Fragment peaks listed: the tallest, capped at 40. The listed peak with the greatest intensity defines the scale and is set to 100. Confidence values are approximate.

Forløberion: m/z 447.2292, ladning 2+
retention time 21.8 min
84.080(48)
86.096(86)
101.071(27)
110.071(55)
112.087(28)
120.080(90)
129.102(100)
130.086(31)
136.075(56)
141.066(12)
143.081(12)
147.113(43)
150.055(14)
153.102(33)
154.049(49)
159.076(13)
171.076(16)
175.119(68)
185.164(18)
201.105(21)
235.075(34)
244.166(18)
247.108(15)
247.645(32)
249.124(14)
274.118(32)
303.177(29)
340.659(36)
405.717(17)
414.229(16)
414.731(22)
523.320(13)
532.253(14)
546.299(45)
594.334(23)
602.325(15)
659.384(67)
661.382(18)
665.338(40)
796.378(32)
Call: SM[Oxidation]LSVGQR [98%]
Modified residues: oxidation on M2
Chemical formula: C35H64N12O13S
Explained intensity: 30%
Bonds covered: 4 of 7
Precursor neutral mass: 892.444 Da
Fragment assignments:
86.096 → imm L/I
101.071 → imm Q
112.087 → imm R-NH3
171.076 → b2-CH4SO
175.119 → y1
235.075 → b2
303.177 → y2
546.299 → y5
659.384 → y6

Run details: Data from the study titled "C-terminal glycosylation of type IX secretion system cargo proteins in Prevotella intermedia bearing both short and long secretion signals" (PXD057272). Origin (species): Prevotella intermedia ATCC 25611 = DSM 20706. Conditions of this sample: strain: ATCC 25611; medium: brain-heart infusion and tryptic soy broth with hemin, vitamin K and cysteine; time: 24 h growth. The proteins were cleaved with trypsin. Source instrument: Orbitrap Fusion Lumos.